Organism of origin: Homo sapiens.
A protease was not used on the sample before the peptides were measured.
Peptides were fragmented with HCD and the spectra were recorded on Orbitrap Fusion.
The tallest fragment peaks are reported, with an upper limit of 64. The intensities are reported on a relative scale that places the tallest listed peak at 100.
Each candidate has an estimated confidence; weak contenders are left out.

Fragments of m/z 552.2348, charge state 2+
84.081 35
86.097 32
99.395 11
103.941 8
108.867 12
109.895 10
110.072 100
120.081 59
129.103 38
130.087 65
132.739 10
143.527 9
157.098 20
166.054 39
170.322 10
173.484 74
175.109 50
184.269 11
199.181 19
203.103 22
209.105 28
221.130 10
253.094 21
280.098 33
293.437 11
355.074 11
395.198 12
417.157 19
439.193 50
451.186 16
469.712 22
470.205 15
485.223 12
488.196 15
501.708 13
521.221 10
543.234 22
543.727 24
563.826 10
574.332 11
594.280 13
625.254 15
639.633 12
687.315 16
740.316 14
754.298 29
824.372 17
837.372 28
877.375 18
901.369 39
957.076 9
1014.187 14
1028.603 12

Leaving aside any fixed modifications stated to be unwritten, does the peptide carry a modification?
Yes, the following: oxidation on M9.

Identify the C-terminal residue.
The residue is methionine (M).

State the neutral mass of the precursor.
Neutral mass: 1102.455 Da; formula: (m/z − 1.00728) × 2.

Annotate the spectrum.
166.054  y1 +M[Oxidation]
280.098  y2 +N
417.157  y3 +H
488.196  y4 +A
625.254  y5 +H
754.298  y6 +E
901.369  y7 +F
451.186  y7^2
501.708  y8^2 +T
203.103  b2 +TT
687.315  b6
824.372  b7 +H
469.712  b8^2 +N
837.372  y7-CH4SO
175.109  a2
543.234  prec-H2O^2
543.727  prec-NH3^2
209.105  int HA
110.072  H immonium
120.081  F immonium

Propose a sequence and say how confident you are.
- TTFEHAHNM[Oxidation] (confidence 99%)